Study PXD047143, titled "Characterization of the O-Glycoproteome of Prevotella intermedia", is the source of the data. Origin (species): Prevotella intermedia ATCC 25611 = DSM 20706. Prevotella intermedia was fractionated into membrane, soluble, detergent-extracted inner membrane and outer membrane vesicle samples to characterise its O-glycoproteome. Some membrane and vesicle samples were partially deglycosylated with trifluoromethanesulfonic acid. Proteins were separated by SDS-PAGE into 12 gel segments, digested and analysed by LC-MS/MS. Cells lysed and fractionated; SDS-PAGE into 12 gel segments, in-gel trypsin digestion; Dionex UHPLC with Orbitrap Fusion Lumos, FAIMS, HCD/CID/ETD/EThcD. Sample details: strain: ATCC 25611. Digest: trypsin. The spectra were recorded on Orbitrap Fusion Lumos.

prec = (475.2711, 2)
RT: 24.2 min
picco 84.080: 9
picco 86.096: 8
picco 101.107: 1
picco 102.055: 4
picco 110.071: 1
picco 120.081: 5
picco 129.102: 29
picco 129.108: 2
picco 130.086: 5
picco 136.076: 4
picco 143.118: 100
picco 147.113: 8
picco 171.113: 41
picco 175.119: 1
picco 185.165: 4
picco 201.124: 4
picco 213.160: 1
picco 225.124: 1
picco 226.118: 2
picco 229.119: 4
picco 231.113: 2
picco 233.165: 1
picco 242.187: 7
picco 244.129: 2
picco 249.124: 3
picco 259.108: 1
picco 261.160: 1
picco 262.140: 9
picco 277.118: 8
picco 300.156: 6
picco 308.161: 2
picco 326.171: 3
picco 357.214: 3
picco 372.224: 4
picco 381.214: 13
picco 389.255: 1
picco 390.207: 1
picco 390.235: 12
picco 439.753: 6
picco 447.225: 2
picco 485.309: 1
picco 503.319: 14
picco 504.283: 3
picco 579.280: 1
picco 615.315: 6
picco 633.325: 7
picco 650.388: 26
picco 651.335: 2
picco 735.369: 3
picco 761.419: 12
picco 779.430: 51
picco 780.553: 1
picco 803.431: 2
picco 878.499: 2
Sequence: AVEFLKDK
Certainty: near certain, 99%
PTMs: none
Molecular formula: C44H72N10O13
Explained intensity: 90%
Bond coverage: 7 of 7
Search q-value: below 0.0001
Precursor neutral mass: 948.528 Da
What each peak is:
147.113,y1
262.140,y2
390.235,y3
503.319,y4
650.388,y5
779.430,y6
878.499,y7
439.753,y7 2+
171.113,b2
300.156,b3
447.225,b4
803.431,b7
129.102,y1-H2O
130.086,y1-NH3
244.129,y2-H2O
372.224,y3-H2O
485.309,y4-H2O
761.419,y6-H2O
381.214,y6-H2O 2+
143.118,a2
201.124,internal-VE-CO
229.119,internal-VE
233.165,internal-FL-CO
242.187,internal-LK
249.124,internal-EF-CO
259.108,internal-EF-H2O
261.160,internal-FL
277.118,internal-EF
357.214,internal-LKD
389.255,internal-FLK
504.283,internal-FLKD
84.080,imm K-NH3
86.096,imm L/I
101.107,imm K
102.055,imm E
120.081,imm F